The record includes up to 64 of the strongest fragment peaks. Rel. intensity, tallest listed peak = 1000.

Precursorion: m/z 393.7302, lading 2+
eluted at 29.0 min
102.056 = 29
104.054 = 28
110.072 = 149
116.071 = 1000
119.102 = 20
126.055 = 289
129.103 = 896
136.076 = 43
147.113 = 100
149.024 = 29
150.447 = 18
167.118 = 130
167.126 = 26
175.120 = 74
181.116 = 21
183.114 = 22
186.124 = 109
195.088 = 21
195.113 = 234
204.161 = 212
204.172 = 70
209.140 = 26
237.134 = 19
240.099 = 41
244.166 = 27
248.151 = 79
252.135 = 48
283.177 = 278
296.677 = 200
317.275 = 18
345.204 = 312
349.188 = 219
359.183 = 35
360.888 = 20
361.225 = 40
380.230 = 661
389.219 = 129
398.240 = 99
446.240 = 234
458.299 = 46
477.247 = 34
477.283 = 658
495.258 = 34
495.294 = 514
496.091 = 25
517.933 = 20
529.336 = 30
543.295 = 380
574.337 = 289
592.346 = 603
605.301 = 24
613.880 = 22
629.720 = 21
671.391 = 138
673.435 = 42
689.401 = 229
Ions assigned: 147.113 [y1]; 398.240 [y4]; 495.294 [y5]; 248.151 [y5 2+]; 592.346 [y6]; 296.677 [y6 2+]; 689.401 [y7]; 345.204 [y7 2+]; 195.113 [b2]; 389.219 [b4]; 129.103 [y1-H2O]; 186.124 [y2-H2O]; 283.177 [y3-H2O]; 380.230 [y4-H2O]; 167.118 [a2]; 361.225 [a4]; 252.135 [int(PPG)]; 349.188 [int(PPPG)]; 446.240 [int(PPPPG)]; 543.295 [int(PPPPPG)]
First choice: PPPPPPGK
Posterior probability: 0.99
Formula: C38H59N9O9; Theoretical neutral mass: 785.4436 Da; Precursor mass error: +2.9 ppm; Bonds covered: 5 of 7; Neutral mass: 785.446 Da

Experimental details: Source species: Homo sapiens. Experimental condition: material: saliva; clinical group: healthy. The spectra were recorded with HCD fragmentation.